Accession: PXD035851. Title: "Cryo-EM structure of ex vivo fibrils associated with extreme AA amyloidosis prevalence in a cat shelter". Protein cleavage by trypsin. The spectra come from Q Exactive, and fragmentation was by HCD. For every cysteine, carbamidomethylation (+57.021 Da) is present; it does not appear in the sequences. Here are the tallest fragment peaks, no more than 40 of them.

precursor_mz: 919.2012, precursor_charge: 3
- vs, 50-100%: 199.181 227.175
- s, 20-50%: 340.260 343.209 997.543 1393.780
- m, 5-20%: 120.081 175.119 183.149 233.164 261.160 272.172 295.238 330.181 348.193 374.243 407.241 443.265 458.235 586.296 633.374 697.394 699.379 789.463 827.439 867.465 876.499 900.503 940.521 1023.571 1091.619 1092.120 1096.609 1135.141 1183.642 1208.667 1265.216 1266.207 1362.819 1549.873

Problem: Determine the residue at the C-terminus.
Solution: The residue is arginine (R).

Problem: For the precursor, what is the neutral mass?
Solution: That works out to 2754.582 Da: (m/z − 1.00728) × 3.

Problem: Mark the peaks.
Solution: [(120.081, "F immonium"), (175.119, "y1"), (199.181, "a2"), (227.175, "b2"), (233.164, "internal LF-CO"), (261.160, "internal LF"), (272.172, "y2"), (330.181, "internal LFS-H2O"), (340.260, "b3"), (343.209, "y3"), (348.193, "internal LFS"), (374.243, "internal LLF"), (407.241, "internal VHLG"), (458.235, "y4"), (586.296, "y5"), (633.374, "internal PSVVHL"), (697.394, "y13++"), (699.379, "y6"), (827.439, "y7"), (900.503, "y17++"), (940.521, "y8"), (997.543, "y9"), (1091.619, "y21++"), (1092.120, "y21++ isotope"), (1096.609, "y10"), (1135.141, "y22++"), (1183.642, "y11"), (1208.667, "y23++"), (1265.216, "y24++"), (1362.819, "b13"), (1393.780, "y13"), (1549.873, "y15")]

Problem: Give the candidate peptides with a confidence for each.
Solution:
1. LLLFSPSVVHLGVPLSVGLQLQDAPR [near certain]

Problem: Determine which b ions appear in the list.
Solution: b2, b3 and b13.

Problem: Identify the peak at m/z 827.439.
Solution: What appears at m/z 827.439 is y7, namely the last 7 residues (QLQDAPR), charge 1+.

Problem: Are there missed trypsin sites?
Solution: No site was missed.

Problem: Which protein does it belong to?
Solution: C4a anaphylatoxin (A0ABI7YU38), residues 128 to 153.